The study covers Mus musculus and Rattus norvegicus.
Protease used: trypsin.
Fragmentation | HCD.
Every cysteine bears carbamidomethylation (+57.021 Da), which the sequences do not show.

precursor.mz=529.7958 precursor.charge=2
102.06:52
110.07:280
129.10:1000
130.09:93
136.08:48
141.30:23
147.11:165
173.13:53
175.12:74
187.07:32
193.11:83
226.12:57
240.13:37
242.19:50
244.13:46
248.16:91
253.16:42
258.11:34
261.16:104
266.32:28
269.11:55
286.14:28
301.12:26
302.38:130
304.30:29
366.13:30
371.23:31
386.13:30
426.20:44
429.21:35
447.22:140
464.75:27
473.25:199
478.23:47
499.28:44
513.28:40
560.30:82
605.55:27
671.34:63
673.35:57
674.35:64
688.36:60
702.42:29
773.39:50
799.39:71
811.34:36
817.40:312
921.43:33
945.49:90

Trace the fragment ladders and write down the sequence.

The precursor at m/z 529.7958 with charge 2+ has a neutral mass of 1057.577 Da.

Series: y; read from: C-terminus; start: water plus a proton (19.018):
y1 147.11: +128.09 = K
y2 261.16: +114.05 = N
y? 447.22: +186.06 = a mass that would fit W, or A + D, or E + G
y? 560.30: +113.08 = L/I
y? 688.36: +128.06 = Q
y? 817.40: +129.04 = E
y? 945.49: +128.09 = K
End of the y ladder to MH+: 113.09 = L/I

Starting from a proton (1.007), the b series reads from the N-terminus:
b2 242.19: +241.18 = a mass that would fit K + L/I
b3 371.23: +129.04 = E

What the steps support is LKEQL(186.06 Da)NK; they leave the rest open. L = Leu or Ile.

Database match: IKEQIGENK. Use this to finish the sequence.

GE accounts for the 186.06 gap (calc. 186.064).
Its calculated mass is 1057.577 Da, and the precursor gives 1057.577.

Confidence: 0.99
Fragment assignments:
147.11,y1+
261.16,y2+
447.22,y4+
560.30,y5+
688.36,y6+
817.40,y7+
945.49,y8+
473.25,y8++
242.19,b2+
371.23,b3+
129.10,y1-H2O+
130.09,y1-NH3+
244.13,y2-NH3+
429.21,y4-H2O+
671.34,y6-NH3+
799.39,y7-H2O+
102.06,imm E